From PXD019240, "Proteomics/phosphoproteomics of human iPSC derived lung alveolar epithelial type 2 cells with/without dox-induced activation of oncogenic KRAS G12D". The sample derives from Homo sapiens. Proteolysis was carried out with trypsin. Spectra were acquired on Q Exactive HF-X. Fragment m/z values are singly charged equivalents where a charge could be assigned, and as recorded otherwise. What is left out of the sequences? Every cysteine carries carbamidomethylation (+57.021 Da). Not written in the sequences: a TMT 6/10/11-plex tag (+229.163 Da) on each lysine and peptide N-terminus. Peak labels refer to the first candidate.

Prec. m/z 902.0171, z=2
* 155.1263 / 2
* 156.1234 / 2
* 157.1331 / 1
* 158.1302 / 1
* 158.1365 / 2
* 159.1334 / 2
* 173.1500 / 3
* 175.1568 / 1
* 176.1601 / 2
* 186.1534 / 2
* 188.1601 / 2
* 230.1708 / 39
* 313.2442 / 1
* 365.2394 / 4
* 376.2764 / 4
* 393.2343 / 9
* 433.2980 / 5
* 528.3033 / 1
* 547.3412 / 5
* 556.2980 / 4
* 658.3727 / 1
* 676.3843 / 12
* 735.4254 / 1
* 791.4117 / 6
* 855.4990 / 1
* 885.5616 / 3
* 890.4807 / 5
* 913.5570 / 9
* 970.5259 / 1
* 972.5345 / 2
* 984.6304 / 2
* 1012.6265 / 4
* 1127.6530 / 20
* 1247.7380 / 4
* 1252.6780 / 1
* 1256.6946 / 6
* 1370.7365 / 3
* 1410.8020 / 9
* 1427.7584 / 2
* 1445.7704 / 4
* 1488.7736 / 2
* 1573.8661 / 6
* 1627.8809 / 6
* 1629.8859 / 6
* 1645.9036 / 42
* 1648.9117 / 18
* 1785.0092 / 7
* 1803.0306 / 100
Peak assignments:
230.1708,intact tag
365.2394,a1
376.2764,y1
393.2343,b1
433.2980,y2
528.3033,a2
547.3412,y3
556.2980,b2
658.3727,y4-H2O
676.3843,y4
735.4254,internal-YKVD
791.4117,y5
885.5616,a3
890.4807,y6
913.5570,b3
984.6304,a4
1012.6265,b4
1127.6530,b5
1247.7380,y7
1256.6946,b6
1370.7365,b7
1410.8020,y8
1427.7584,b8
1803.0306,precursor
Rank 1: YYKVDENGK
Confidence: 0.99
PTMs: only the fixed ones; Molecular formula: C74[13C]12H134N15[15N]3O23; Monoisotopic mass: 1802.0183 Da; Backbone bonds with an ion: 8 of 8; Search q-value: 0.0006; Protein match: Ubiquitin-ribosomal protein eS31 fusion protein (RPS27A, P62979); Location: 105-113; Organism: Homo sapiens; Order taken from the database: none